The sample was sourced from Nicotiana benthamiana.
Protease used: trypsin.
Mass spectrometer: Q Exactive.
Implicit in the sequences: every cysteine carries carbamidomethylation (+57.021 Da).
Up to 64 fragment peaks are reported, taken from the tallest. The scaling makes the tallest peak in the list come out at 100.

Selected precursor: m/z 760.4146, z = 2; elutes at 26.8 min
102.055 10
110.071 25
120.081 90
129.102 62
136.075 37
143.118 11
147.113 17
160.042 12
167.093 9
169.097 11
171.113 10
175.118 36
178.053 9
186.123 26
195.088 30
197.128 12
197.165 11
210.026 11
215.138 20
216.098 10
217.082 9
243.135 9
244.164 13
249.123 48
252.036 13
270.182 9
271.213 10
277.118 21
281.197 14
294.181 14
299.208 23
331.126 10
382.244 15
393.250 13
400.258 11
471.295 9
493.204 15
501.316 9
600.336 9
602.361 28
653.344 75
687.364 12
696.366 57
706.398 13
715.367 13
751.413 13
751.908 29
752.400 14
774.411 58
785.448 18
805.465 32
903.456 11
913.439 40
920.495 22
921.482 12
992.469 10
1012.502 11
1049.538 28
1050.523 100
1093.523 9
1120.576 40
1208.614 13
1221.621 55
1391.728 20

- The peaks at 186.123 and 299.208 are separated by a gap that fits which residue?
  Here the gap is 113.085, a match for leucine or isoleucine (L/I) with its residue mass of 113.084.

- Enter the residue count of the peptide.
  Residues: 14.

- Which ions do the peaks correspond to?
  102.055	Imm-E
120.081	Imm-F
129.102	y1-H2O
147.113	y1
169.097	b2-NH3
186.123	b2
271.213	a3
281.197	b3-H2O
299.208	b3
382.244	b4-H2O
400.258	b4
471.295	b5
600.336	b6
687.364	b13 2+
696.366	y13 2+
706.398	y6
715.367	b7
751.413	p-H2O 2+
751.908	p-NH3 2+
805.465	y7
920.495	y8
1049.538	y9
1120.576	y10
1221.621	y11
1391.728	y13

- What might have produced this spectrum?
  KGITAEDVNAAFRK [99%]